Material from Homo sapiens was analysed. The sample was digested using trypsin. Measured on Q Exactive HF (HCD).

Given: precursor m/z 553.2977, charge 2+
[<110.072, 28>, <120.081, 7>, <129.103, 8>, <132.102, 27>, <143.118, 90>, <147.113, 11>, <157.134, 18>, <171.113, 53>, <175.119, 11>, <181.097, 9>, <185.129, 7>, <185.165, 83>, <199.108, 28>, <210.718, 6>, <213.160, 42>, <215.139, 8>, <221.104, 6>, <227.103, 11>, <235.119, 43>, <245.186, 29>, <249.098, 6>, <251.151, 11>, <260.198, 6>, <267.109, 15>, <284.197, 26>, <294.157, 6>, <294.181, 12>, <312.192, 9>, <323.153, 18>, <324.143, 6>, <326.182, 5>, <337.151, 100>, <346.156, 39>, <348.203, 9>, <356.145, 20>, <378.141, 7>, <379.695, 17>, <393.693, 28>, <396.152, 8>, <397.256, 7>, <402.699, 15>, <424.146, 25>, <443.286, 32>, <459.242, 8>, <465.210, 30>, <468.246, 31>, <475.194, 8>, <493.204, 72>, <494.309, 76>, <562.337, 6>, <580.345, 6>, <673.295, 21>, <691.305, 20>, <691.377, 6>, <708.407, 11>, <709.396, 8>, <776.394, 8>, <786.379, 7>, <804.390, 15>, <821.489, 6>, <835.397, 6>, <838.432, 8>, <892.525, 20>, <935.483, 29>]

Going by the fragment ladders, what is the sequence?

The precursor has m/z 553.2977 and charge 2+, which gives a neutral mass of 1104.581 Da.

y ladder (C-terminus first), start = water + proton (19.018):
y1 132.102: +113.084 = L/I
y2 245.186: +113.084 = L/I
y4 443.286: +198.100 = a gap (could be P + T, in either order)
y5 580.345: +137.059 = H
y6 709.396: +129.051 = E
y7 838.432: +129.036 = E
y8 935.483: +97.051 = P
From the final y ion to the whole peptide (MH+): 170.11 = a gap (could be A + V, or G + L/I, in either order)

These steps get as far as [170.11 Da]PEEH[198.100 Da]LL, leaving the gaps open. Mass does not tell L from I, so L stands for either.

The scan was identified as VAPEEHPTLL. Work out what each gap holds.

Gap 170.11 -> VA (170.106)
Gap 198.100 -> PT (198.100)
The peptide's calculated mass is 1104.582 Da.

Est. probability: 0.99
Matched peaks: 143.118 -> a2; 493.204 -> int. PEEH; 171.113 -> b2; 443.286 -> y4; 468.246 -> y8^2; 465.210 -> int. EHPT; 245.186 -> y2; 935.483 -> y8; 110.072 -> imm H; 132.102 -> y1; 356.145 -> int. PEE; 691.305 -> int. PEEHPT; 323.153 -> b6-H2O^2; 294.181 -> int. PTL-H2O; 312.192 -> int. PTL; 838.432 -> y7; 396.152 -> int. EEH; 709.396 -> y6; 459.242 -> y8-H2O^2; 378.141 -> int. EEH-H2O; 562.337 -> y5-H2O; 691.377 -> y6-H2O; 580.345 -> y5